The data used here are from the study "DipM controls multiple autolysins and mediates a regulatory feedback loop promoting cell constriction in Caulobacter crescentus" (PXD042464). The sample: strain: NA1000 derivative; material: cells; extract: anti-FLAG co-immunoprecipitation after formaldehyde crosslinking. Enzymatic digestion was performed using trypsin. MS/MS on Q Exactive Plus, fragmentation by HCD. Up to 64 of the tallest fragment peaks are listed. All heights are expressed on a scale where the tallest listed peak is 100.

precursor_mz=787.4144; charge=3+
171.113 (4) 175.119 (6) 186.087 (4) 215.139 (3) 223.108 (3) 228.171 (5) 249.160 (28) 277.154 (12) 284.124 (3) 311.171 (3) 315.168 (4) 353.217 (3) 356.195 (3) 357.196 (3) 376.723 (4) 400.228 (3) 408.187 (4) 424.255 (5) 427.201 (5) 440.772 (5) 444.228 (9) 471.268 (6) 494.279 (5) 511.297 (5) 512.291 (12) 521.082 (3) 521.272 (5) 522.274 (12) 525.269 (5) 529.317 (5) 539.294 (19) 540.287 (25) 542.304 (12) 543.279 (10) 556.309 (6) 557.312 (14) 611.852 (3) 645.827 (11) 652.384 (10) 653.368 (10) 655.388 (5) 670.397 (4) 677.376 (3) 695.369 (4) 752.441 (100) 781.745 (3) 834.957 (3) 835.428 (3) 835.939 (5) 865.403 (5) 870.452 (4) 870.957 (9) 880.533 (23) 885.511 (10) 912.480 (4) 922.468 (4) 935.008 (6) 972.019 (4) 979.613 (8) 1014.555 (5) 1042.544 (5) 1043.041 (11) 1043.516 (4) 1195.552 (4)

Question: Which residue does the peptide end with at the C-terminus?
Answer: Arginine, i.e. R.

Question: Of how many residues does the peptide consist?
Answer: Number of residues: 21.

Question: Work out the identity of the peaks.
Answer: {"y1": 175.119, "y4": 400.228, "y5": 471.268, "y6": 542.304, "y7": 655.388, "y8": 752.441, "y8++": 376.723, "y9": 880.533, "y9++": 440.772, "y10": 979.613, "y12++": 611.852, "y13++": 677.376, "y16++": 870.452, "y19++": 1042.544, "b2": 277.154, "b5++": 311.171, "b10": 1195.552, "y6-NH3": 525.269, "a2": 249.160, "parent-NH3+++": 781.745, "internal-LT": 215.139, "internal-VK": 228.171, "internal-DKA": 315.168, "internal-PLAA": 353.217, "y19++ M+1": 1043.041}

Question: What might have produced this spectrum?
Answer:
#1 YLTDKAWEMGWVKPLAAGPAR, 99%

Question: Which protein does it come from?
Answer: Glutamate synthase (NADPH) small chain GltD (gltD, A0A0H3CCY2), residues 126 to 146.

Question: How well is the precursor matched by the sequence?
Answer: The theoretical value, m/z 787.4122, yields a relative error of +2.8 ppm.